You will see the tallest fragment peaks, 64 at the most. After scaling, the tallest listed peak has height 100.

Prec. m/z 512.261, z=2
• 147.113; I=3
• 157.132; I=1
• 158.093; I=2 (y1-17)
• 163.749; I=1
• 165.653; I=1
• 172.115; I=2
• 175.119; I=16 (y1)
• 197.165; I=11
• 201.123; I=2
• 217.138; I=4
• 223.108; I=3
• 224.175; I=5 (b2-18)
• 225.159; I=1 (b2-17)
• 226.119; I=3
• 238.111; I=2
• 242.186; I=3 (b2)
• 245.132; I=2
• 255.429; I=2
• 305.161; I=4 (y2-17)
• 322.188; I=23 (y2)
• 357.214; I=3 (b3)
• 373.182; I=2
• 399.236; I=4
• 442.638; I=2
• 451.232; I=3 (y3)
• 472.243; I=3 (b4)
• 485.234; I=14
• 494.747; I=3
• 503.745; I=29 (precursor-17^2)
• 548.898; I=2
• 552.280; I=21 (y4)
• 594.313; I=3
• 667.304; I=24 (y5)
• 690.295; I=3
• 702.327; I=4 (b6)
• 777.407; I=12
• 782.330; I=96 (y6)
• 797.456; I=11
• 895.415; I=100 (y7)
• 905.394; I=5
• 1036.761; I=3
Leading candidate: KLDDTEFR (99%)
Modified residues: none
Formula: C44H70N12O16
Monoisotopic mass: 1022.5033 Da
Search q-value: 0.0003
Order not fixed by the main ion series: none

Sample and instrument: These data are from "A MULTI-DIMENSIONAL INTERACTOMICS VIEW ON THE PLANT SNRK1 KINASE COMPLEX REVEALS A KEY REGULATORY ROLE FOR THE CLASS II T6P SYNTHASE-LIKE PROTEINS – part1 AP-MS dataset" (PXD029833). Species: Arabidopsis thaliana. Protein digestion was performed with trypsin.